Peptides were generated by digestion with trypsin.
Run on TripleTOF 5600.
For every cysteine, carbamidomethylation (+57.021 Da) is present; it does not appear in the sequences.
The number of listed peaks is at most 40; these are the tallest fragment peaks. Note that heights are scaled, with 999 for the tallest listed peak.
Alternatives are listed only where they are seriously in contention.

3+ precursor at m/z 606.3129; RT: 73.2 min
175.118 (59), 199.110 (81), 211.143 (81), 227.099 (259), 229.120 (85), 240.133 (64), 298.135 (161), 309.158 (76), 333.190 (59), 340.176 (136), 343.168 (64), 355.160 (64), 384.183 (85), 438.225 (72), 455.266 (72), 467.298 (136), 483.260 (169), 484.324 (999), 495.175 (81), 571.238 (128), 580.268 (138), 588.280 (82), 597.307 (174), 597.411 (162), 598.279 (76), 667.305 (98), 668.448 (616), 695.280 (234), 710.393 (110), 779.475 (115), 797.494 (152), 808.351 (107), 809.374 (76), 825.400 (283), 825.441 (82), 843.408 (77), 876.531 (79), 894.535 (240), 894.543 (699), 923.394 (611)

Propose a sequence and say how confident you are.
KEGS(ph)VNIDPEALPLVR
Estimated confidence: 0.99

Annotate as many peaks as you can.
484.324 (y4); 894.543 (y8); 668.448 (y6); 923.394 (b8); 825.400 (b8-H3PO4); 695.280 (b6); 597.307 (b6-H3PO4); 483.260 (b5-H3PO4); 597.411 (y5); 298.135 (b3-NH3); 797.494 (y7); 467.298 (y4-NH3); 779.475 (y7-H2O); 710.393 (b7-H3PO4); 808.351 (b7); 667.305 (b12++); 229.120 (internal-ID); 384.183 (b4-H3PO4); 211.143 (internal-LP); 876.531 (y8-H2O); 240.133 (b2-H2O); 175.118 (y1)

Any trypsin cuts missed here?
1 left uncut: after K1.

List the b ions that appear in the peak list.
b6, b7, b8 and b12.